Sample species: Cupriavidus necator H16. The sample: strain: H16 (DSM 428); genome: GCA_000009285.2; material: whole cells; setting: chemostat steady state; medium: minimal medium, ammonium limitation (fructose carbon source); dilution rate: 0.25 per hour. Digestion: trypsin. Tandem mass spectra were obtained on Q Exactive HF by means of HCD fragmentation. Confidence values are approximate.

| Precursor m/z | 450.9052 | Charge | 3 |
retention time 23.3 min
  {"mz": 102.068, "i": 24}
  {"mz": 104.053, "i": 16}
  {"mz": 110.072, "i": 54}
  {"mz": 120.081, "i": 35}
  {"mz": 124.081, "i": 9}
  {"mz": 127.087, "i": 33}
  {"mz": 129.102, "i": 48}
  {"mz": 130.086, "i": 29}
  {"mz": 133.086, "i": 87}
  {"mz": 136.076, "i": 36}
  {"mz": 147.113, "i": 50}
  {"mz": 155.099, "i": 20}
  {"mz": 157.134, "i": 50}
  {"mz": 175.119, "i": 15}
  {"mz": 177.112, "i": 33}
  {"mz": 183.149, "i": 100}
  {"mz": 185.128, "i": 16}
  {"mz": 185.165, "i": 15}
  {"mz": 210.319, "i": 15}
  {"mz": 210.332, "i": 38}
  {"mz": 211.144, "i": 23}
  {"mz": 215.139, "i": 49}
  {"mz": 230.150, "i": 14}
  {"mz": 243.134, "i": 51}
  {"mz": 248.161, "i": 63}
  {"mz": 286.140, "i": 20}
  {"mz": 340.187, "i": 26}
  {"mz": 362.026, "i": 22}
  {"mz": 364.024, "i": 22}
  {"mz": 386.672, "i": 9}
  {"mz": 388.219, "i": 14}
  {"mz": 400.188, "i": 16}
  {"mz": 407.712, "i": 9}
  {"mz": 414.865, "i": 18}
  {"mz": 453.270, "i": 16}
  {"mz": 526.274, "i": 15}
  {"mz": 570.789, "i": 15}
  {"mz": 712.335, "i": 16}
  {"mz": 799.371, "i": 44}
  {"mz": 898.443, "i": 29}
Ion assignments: {"147.113": "y(1)+", "526.274": "y(4)+", "712.335": "y(6)+", "799.371": "y(7)+", "400.188": "y(7)++", "898.443": "y(8)+", "570.789": "y(10)++", "211.144": "b(2)+", "340.187": "b(3)+", "453.270": "b(4)+", "129.102": "y(1)-H2O+", "130.086": "y(1)-NH3+", "183.149": "a(2)+", "110.072": "H immonium"}
Ranking:
* PIEIVSADHQNK, 99%
Modified residues: none
Chemical formula: C58H95N17O20
Theoretical neutral mass: 1349.6939 Da
Mass error: -0.1 ppm
Share of listed intensity explained: 40%
Cleavages seen: 7 of 11
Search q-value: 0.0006
Organism: Cupriavidus necator
Neutral mass: 1349.694 Da
Order not fixed by the main ion series: P1-I2, A7-D8, H9-N11